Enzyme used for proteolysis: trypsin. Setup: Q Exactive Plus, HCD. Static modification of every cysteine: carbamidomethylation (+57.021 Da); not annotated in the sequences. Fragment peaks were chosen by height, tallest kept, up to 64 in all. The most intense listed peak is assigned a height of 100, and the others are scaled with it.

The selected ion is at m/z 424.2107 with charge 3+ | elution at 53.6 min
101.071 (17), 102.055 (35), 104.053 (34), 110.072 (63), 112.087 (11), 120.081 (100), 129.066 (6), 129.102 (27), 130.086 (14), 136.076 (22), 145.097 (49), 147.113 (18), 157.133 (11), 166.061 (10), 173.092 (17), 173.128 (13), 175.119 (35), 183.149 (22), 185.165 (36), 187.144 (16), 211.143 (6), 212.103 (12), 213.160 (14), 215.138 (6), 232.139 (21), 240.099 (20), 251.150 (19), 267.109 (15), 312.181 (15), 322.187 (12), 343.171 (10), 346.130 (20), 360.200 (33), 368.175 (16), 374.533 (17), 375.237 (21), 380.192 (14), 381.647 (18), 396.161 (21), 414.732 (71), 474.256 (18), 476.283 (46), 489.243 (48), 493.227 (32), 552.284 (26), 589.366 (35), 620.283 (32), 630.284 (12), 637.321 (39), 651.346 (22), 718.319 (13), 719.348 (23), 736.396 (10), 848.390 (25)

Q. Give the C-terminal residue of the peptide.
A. Arginine (R)

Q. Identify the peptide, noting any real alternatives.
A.
  TAIHEVMEQGR	secure, 99%

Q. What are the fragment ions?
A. 101.071 [Q immonium] | 102.055 [E immonium] | 104.053 [M immonium] | 110.072 [H immonium] | 112.087 [R-NH3 immonium] | 145.097 [a2] | 173.092 [b2] | 175.119 [y1] | 232.139 [y2] | 322.187 [int. AIH] | 343.171 [y3-NH3] | 360.200 [y3] | 380.192 [int. IHE] | 489.243 [y4] | 493.227 [y8²⁺] | 552.284 [b5] | 620.283 [y5] | 651.346 [b6] | 719.348 [y6] | 848.390 [y7]